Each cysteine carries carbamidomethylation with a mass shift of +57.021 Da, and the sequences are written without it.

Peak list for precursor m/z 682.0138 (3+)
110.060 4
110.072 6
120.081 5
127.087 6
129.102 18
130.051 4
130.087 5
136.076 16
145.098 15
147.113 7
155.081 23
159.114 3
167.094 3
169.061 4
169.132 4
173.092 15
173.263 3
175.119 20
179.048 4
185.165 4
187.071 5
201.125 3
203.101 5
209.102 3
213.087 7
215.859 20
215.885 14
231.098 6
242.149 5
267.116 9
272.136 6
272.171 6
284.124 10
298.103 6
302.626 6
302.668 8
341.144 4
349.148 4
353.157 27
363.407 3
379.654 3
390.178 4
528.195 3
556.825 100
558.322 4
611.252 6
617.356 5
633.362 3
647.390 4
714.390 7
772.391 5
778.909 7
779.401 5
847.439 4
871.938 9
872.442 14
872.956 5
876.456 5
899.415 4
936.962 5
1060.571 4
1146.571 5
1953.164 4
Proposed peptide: ATEGEETVDPRLETIVER, 0.90
Calculated mass: 2043.0120 Da; Precursor error: +3.7 ppm; Explained intensity: 42%; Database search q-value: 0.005; Source protein: 26S proteasome non-ATPase regulatory subunit 1 homolog (LOC100828654, I1J1K3); Position in protein: 123-140; Species: Brachypodium distachyon; Neutral mass: 2043.020 Da
Matched peaks:
y9²⁺ 556.825
b2-H2O 155.081
y1 175.119
a2 145.098
b2 173.092
y15²⁺ M+1 872.442
b3-H2O 284.124
y15²⁺ 871.938
y12²⁺ 714.390
y13²⁺ 778.909
y5 617.356
b4-H2O 341.144

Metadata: The material is from Brachypodium distachyon. Conditions of this sample: material: leaf; health: healthy; extract: co-immunoprecipitation eluate, in-gel trypsin digest. Protein cleavage by trypsin. Spectra were acquired by HCD fragmentation; the instrument was Q Exactive HF.